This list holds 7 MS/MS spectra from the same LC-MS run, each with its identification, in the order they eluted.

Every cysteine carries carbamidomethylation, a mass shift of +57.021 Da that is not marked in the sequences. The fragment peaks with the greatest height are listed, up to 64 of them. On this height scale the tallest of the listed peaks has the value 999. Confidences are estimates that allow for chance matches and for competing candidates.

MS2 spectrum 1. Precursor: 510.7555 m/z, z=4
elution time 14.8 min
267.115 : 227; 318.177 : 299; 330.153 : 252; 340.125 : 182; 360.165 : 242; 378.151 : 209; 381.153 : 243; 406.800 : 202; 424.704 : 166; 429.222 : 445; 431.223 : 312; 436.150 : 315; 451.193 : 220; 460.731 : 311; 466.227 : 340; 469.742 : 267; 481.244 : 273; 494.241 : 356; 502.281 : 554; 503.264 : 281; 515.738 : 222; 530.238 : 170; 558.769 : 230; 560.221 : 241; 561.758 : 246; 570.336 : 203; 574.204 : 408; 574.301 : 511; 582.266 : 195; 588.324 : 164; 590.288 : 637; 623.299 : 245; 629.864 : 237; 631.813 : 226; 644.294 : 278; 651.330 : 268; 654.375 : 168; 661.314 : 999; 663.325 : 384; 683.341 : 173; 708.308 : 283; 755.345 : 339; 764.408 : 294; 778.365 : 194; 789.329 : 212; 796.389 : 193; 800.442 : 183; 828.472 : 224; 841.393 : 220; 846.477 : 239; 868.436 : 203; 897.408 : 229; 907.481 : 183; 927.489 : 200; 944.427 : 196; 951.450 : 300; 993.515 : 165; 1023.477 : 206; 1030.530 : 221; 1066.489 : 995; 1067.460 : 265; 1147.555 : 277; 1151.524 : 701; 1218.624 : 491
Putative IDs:
- DHSNKPQSTAITVSAGQGNK - good, 90%
Peak labels: y3 = 318.177, b3 = 340.125, y9++ = 431.223, b4-H2O = 436.150, y5 = 503.264, y6 = 574.301, b5 = 582.266, b11++ = 590.288, b12-H2O++ = 631.813, y7-NH3 = 644.294, y7 = 661.314, b10 = 1066.489

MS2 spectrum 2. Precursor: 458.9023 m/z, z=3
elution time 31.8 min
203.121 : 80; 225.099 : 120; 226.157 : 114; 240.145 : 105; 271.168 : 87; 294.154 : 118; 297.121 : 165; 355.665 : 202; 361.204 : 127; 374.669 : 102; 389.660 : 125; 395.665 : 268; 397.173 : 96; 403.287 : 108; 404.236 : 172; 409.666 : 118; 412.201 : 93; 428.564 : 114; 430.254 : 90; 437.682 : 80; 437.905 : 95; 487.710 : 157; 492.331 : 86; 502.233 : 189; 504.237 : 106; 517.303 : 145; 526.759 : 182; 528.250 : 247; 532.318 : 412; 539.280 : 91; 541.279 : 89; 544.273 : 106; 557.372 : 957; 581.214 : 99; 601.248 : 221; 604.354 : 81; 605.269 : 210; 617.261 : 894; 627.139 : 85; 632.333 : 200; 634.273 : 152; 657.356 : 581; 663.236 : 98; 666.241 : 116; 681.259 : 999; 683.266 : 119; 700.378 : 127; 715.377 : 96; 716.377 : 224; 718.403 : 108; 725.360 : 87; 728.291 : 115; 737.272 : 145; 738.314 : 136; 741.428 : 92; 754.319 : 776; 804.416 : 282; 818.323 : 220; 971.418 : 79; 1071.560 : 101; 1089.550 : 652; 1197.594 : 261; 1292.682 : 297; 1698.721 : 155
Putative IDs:
- RM(+15.99)FDDHVGILR - good, 90%
Peak labels: b2-CH4SO = 240.145, b6++ = 409.666, b8++ = 487.710, y5 = 557.372, b5 = 681.259, b6 = 818.323, y9 = 1071.560

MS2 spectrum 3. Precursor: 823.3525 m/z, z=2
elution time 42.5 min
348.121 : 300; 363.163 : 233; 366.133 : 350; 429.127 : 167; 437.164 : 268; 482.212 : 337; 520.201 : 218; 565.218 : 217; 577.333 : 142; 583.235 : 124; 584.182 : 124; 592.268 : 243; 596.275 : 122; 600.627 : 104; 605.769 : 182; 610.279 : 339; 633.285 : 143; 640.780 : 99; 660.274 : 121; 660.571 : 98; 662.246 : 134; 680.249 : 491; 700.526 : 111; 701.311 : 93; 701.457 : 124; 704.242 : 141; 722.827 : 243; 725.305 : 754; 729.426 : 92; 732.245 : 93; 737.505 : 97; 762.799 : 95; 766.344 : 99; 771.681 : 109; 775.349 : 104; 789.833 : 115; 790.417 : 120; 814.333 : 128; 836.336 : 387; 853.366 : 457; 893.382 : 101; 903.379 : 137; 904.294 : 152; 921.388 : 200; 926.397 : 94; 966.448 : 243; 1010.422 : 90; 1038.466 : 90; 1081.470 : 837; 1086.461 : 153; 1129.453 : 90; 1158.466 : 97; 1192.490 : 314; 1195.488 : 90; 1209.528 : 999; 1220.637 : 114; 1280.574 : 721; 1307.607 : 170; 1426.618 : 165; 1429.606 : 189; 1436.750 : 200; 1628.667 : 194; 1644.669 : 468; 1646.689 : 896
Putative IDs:
- DSYAQDLQDQYGDK - firm, 99%
Peak labels: b3-H2O = 348.121, int(YAQ) = 363.163, b3 = 366.133, b4 = 437.164, b5 = 565.218, y5-H2O = 592.268, y5 = 610.279, y11++ = 640.780, b6-H2O = 662.246, b6 = 680.249, y6 = 725.305, p-H2O++ = 814.333, y7-NH3 = 836.336, y7 = 853.366, b8-H2O = 903.379, b8 = 921.388, y8 = 966.448, y9 = 1081.470, y10-NH3 = 1192.490, y10 = 1209.528, y11 = 1280.574, y12-NH3 = 1426.618

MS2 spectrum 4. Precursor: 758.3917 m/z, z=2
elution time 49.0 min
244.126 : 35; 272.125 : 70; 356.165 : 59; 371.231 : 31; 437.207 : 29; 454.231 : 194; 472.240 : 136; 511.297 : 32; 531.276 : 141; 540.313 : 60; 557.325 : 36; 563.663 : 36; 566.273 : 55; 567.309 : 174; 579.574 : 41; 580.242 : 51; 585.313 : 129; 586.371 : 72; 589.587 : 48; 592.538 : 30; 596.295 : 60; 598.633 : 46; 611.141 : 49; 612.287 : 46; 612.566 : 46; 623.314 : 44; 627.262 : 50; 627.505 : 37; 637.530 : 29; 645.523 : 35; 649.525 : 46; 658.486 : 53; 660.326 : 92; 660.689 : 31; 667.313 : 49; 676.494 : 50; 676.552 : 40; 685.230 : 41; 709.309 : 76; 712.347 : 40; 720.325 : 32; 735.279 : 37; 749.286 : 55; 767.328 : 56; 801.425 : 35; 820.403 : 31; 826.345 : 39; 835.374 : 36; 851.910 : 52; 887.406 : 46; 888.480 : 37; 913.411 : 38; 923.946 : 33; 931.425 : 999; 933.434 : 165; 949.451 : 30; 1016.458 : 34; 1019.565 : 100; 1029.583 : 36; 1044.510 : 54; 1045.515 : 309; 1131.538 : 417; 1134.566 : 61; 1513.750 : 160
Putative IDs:
- GDVISLPDSTPEGTK - good, 90%
Peak labels: a3 = 244.126, b3 = 272.125, b5-H2O = 454.231, b5 = 472.240, y5 = 531.276, a6 = 557.325, y11++ = 566.273, b6-H2O = 567.309, b6 = 585.313, y9-H2O = 913.411, y9 = 931.425, y10 = 1044.510, y11 = 1131.538

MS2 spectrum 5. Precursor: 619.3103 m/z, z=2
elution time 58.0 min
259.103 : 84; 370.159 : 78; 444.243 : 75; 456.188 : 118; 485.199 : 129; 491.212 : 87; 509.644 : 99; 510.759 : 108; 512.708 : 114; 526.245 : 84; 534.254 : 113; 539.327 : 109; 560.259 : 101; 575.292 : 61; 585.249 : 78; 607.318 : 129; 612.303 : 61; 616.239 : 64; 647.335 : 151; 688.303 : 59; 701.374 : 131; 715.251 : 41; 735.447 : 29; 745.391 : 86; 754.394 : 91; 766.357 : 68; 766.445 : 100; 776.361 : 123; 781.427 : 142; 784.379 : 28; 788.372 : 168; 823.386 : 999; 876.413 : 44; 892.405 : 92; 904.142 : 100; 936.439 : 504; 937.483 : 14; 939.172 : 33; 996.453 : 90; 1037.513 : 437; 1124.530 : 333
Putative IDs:
- ISTIGFDLDEK - good, 90%
Peak labels: int(FDLD) = 491.212, y6 = 766.357, y7 = 823.386, y9 = 1037.513, y10 = 1124.530

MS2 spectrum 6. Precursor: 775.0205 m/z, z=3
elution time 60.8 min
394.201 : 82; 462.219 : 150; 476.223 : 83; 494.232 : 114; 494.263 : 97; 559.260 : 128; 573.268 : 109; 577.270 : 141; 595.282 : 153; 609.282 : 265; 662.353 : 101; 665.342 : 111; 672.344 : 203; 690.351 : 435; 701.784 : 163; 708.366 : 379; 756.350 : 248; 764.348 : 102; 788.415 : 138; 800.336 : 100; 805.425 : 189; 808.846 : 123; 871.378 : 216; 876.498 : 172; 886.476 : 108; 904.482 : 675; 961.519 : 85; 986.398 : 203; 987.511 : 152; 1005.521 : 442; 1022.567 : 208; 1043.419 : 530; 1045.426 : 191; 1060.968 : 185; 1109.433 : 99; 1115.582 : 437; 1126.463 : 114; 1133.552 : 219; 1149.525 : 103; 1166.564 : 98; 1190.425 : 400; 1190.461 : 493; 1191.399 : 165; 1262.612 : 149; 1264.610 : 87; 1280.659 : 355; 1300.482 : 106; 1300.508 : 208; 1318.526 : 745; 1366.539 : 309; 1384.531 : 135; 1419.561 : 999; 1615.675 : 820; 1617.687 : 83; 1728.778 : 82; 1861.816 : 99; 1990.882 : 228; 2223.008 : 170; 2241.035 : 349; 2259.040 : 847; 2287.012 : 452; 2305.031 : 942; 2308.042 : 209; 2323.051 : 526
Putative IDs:
- EQHVTIPVTQM(+15.99)GDDFFEEGK - firm, 99%
Peak labels: b7-H2O++ = 394.201, y4 = 462.219, b4-H2O = 476.223, b4 = 494.232, b9-H2O++ = 494.263, int(PVTQM(+15.99)) = 573.268, b5-H2O = 577.270, b5 = 595.282, y5 = 609.282, b6-H2O = 690.351, y12-NH3++ = 701.784, b6 = 708.366, y6 = 756.350, b7 = 805.425, y7 = 871.378, b8-H2O = 886.476, b8 = 904.482, y8 = 986.398, b9-H2O = 987.511, b9 = 1005.521, y9 = 1043.419, b10-H2O = 1115.582, y10-CH4SO = 1126.463, y10 = 1190.461, b11-H2O = 1262.612, y11-H2O = 1300.508, y11 = 1318.526, y12 = 1419.561, y14 = 1615.675, y15 = 1728.778, b16 = 1861.816, b17 = 1990.882, p = 2323.051

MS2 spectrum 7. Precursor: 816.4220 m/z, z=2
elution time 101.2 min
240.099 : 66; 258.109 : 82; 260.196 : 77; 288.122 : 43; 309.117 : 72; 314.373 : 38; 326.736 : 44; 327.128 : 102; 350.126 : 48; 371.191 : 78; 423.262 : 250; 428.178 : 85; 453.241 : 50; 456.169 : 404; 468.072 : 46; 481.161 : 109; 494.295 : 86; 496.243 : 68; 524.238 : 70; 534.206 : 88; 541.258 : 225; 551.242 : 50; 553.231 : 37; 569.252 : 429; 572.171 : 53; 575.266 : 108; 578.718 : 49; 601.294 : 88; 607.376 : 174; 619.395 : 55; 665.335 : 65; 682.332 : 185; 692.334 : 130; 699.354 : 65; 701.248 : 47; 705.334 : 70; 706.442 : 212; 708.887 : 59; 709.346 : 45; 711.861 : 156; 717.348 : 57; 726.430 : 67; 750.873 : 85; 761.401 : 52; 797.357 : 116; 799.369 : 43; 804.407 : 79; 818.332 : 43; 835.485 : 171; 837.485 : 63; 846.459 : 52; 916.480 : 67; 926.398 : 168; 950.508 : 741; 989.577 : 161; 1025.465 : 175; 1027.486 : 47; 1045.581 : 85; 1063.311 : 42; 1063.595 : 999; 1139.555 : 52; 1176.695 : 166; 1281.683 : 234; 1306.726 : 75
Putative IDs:
- (-17.03)-QSQELLDEVIAYIK - firm, 99%
Peak labels: y2 = 260.196, b3-H2O = 309.117, b3 = 327.128, int(QEL) = 371.191, y3 = 423.262, b4 = 456.169, y4 = 494.295, a5 = 541.258, b5-H2O = 551.242, b5 = 569.252, y5 = 607.376, b6 = 682.332, y6 = 706.442, y12-NH3++ = 708.887, b7 = 797.357, y7 = 835.485, b8 = 926.398, y8 = 950.508, b9 = 1025.465, y9-H2O = 1045.581, y9 = 1063.595, y10 = 1176.695

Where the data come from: Proteins were subjected to digestion with trypsin. MS instrument: timsTOF Pro.